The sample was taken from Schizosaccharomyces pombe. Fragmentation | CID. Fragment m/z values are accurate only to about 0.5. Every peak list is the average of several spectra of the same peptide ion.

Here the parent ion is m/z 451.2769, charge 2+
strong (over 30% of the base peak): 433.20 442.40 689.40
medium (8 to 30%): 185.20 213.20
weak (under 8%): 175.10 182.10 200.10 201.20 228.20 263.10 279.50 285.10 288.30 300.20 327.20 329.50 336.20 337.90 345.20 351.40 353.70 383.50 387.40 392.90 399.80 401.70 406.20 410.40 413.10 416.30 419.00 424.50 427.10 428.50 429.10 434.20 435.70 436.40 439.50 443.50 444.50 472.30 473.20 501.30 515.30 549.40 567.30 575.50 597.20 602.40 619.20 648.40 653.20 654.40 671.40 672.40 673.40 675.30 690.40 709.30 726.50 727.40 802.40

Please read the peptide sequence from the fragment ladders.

Neutral mass 900.539 Da (precursor m/z 451.2769, 2+).

y ladder (C-terminus first), start = water + proton (19.018):
y1 175.10: +156.08 = R
y2 288.30: +113.20 = L/I
y3 387.40: +99.10 = V
y4 501.30: +113.90 = N
y5 602.40: +101.10 = T
y6 689.40: +87.00 = S
Mass difference, last y ion to MH+: 212.15 = a mass that would fit D + P, or L/I + V

Partial sequence: [212.15]STNVLR. I and L are not distinguished.

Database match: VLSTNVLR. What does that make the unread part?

212.15 = VL (calculated 212.152)
Calculated mass 900.539 Da; observed 900.539 Da.

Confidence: 99%
Matched peaks:
| m/z | ion |
|---|---|
| 175.10 | y1 +R |
| 288.30 | y2 +L |
| 387.40 | y3 +V |
| 501.30 | y4 +N |
| 602.40 | y5 +T |
| 689.40 | y6 +S |
| 213.20 | b2 +VL |
| 671.40 | y6-H2O |
| 672.40 | y6-NH3 |
| 185.20 | a2 |
| 442.40 | precursor-H2O^2 |
| 690.40 | y6 13C |